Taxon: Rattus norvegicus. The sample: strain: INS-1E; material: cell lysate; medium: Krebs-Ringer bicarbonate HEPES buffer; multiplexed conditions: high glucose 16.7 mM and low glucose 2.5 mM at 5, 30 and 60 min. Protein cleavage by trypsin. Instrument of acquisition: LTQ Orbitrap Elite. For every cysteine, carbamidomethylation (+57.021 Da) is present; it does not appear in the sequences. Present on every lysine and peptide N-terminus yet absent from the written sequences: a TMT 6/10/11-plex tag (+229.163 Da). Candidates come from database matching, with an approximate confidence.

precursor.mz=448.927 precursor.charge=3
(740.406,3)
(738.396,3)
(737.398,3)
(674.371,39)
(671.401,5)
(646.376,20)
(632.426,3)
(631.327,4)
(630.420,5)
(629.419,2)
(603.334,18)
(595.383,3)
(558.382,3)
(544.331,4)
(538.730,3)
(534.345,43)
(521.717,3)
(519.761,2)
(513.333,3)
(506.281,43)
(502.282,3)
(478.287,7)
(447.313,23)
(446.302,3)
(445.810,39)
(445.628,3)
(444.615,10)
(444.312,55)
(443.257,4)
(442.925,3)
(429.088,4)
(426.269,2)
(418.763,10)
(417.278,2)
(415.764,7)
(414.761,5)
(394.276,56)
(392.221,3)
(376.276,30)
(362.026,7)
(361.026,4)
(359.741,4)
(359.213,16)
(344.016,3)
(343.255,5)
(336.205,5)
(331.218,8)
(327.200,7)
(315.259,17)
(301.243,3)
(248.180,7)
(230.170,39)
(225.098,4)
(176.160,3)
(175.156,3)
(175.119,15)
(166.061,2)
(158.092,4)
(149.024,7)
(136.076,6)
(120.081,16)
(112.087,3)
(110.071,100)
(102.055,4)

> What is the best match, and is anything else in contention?
EFPAHSAK - firm

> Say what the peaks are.
ion	m/z
y1	376.276
y2	447.313
y3	534.345
y4	671.401
y4 2+	336.205
b1	359.213
b2	506.281
b3	603.334
b4	674.371
y4-H2O 2+	327.200
a1	331.218
a2	478.287
a4	646.376
parent-H2O 3+	442.925
HS internal	225.098
immonium E	102.055
immonium H	110.071
immonium F	120.081
whole tag	230.170
parent-H2O 3+ 13C	443.257

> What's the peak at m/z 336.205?
The signal at m/z 336.205 corresponds to y4 2+, namely the last 4 residues (HSAK), charge 2+.